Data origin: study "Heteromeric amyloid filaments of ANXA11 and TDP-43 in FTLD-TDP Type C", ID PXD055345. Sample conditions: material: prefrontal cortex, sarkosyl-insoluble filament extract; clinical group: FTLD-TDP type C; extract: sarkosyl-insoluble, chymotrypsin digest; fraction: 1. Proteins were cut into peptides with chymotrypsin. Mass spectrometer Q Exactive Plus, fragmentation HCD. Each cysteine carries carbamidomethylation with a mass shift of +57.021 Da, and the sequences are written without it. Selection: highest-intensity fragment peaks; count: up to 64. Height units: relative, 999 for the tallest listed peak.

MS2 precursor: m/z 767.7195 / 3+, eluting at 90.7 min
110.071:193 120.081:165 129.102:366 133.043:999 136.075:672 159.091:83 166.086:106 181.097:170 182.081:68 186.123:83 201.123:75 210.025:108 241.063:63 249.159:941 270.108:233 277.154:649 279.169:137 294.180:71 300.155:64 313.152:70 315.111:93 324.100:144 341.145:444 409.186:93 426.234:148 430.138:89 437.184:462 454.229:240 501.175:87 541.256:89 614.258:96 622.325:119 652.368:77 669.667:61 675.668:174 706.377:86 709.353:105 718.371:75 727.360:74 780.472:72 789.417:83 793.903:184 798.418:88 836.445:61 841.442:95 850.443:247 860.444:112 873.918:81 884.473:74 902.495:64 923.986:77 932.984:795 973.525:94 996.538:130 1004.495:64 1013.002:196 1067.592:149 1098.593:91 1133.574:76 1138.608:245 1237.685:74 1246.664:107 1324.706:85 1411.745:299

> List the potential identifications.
{"IYCPGDAISSVAASEKSTGKIF": 0.99}

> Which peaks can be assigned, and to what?
immonium C(cam) = 133.043; a2 = 249.159; y19++ = 932.984; immonium Y = 136.075; b2 = 277.154; b3 = 437.184; internal-PGDA = 341.145; y14 = 1411.745; y11 = 1138.608; internal-PGDAI = 454.229; internal-PGD = 270.108; y20++ = 1013.002; y20+++ = 675.668; immonium F = 120.081; y10 = 1067.592; internal-YC = 324.100; y2 = 279.169; y9 = 996.538; y19+++ = 622.325; y1 = 166.086; internal-CPG = 315.111; a3 = 409.186; internal-CPGD = 430.138; y14++ = 706.377; y13 = 1324.706; y16-H2O++ = 789.417; internal-GK = 186.123; y19-H2O++ = 923.986; y6 = 652.368; internal-IS = 201.123; y18++ = 884.473; y12 = 1237.685; y7 = 780.472; internal-DAI = 300.155; y20-NH3++ = 1004.495